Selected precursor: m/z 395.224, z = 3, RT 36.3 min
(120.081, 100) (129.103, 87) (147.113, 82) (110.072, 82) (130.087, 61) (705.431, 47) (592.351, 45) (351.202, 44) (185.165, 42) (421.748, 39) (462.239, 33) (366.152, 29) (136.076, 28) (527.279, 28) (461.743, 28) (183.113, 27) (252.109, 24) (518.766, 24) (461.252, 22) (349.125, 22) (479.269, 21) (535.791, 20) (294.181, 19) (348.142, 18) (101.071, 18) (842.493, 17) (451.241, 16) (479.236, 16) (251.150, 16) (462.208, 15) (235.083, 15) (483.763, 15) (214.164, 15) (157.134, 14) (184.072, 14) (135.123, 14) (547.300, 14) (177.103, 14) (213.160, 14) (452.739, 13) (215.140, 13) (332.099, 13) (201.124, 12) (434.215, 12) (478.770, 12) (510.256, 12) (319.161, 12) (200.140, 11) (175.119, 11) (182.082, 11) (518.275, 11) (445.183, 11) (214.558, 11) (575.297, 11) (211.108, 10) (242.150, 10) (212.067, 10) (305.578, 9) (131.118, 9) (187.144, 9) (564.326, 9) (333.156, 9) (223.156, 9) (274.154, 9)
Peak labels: {"imm. Q": 101.071, "imm. H": 110.072, "imm. F": 120.081, "y1-18": 129.103, "y1-17": 130.087, "y1": 147.113, "a2": 200.140, "b2-17": 211.108, "int HL-28": 223.156, "int LQ": 242.150, "int HL": 251.150, "int NH": 252.109, "y2": 294.181, "int QGF": 333.156, "y3": 351.202, "int NNH": 366.152, "y7^2+": 421.748, "a4": 451.241, "y4-18": 461.252, "b4-17": 462.208, "y4-17": 462.239, "y8^2+": 478.770, "b4": 479.236, "y9-17^2+": 527.279, "y9^2+": 535.791, "b5-17": 575.297, "y5": 592.351, "y6": 705.431, "y7": 842.493}
Candidates:
- LNNHLLQGFK: 0.99
Theoretical neutral mass: 1182.6509 Da
Share of listed intensity explained: 63%
Bond coverage: 8 of 9
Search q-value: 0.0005
Protein's organism: Mus musculus
Neutral mass: 1182.650 Da

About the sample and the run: The sample is from Mus musculus. The sample: treatment: pulsed SILAC heavy lysine diet. Peptides were generated by digestion with trypsin. The data were collected using HCD fragmentation.